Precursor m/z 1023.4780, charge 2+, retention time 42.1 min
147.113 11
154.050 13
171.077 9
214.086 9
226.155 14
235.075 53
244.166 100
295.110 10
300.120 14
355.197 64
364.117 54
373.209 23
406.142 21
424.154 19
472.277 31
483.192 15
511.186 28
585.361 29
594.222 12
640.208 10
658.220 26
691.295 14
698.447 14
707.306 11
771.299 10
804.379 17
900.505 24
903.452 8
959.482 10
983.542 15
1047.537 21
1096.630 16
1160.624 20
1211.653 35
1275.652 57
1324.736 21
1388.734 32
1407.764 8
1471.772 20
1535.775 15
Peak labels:
y1 +K: 147.113
y2 +P: 244.166
y3 +E: 373.209
y4 +V: 472.277
y5 +I: 585.361
y6 +I: 698.447
y8 +SD: 900.505
y9 +M(+15.99): 1047.537
y10 +L: 1160.624
y11 +D: 1275.652
y12 +I: 1388.734
b2 +SM(+15.99): 235.075
b3 +E: 364.117
b5 +YM: 658.220
b6 +I: 771.299
y2-H2O: 226.155
y3-H2O: 355.197
y9-CH4SO: 983.542
y10-CH4SO: 1096.630
y11-CH4SO: 1211.653
y12-CH4SO: 1324.736
b2-CH4SO: 171.077
b3-CH4SO: 300.120
b5-CH4SO: 594.222
b5-H2O: 640.208
b6-CH4SO: 707.306
YM internal: 295.110
EYM-H2O internal: 406.142
EYM internal: 424.154
Peptide: SM(+15.99)EYMIDLM(+15.99)SDIIVEPK [strong, 90%]; or SMEYM(+15.99)IDLM(+15.99)SDIIVEPK [very weak, 5%]
These differ only in where the modification sits.
Mods: oxidation on M2 and oxidation on M9
Theoretical neutral mass: 2044.9407 Da
Matched intensity: 83%
Cleavages seen: 13 of 16
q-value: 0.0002
Observed mass: 2044.941 Da
Stretches of unproven order: S1-M2, Y4-M5, S10-D11

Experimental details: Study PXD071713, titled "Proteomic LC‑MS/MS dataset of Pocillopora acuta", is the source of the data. Sampled organism(s): Pocillopora acuta. The sample: material: whole larvae (pool of 10); time: stage 4 settler. The digesting enzyme was trypsin. The instrument in this experiment was Q Exactive HF; ions were fragmented by HCD.